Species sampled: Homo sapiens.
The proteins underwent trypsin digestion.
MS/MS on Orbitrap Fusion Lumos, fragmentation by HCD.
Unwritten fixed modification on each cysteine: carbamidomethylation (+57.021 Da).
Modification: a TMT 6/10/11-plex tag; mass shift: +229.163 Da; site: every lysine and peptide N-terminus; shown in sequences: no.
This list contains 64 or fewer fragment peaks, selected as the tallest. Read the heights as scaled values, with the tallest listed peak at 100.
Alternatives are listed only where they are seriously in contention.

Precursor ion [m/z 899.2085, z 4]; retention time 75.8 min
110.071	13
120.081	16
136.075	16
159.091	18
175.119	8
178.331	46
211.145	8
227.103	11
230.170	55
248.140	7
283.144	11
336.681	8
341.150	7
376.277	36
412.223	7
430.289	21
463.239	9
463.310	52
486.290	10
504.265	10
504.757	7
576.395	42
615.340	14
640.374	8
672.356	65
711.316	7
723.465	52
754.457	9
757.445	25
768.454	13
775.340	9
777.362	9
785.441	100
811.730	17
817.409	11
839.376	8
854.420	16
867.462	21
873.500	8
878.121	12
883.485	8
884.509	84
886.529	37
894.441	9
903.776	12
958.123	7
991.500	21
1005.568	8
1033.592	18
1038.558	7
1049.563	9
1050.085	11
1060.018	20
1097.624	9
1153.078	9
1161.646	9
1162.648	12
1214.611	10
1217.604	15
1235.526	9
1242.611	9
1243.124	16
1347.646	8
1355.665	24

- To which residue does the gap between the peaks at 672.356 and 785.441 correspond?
  Delta = 113.085; match: leucine or isoleucine (L/I) (residue mass 113.084).

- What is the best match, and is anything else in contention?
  {"QQEGLVPEGGVEEERDHWQQFYFLSK": 0.99}

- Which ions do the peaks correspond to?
  Imm-H 110.071
Imm-F 120.081
Imm-Y 136.075
Imm-W 159.091
int(PE) 227.103
cleaved tag 230.170
int(PEGG) 341.150
y1 376.277
y2 463.310
b2 486.290
y3 576.395
b4 672.356
y4 723.465
a5 757.445
b5 785.441
b19^3 811.730
b20^3 854.420
b6 884.509
y5 886.529
b16^2 991.500
y6 1033.592
b17^2 1060.018
y18^2 1242.611
y20^2 1355.665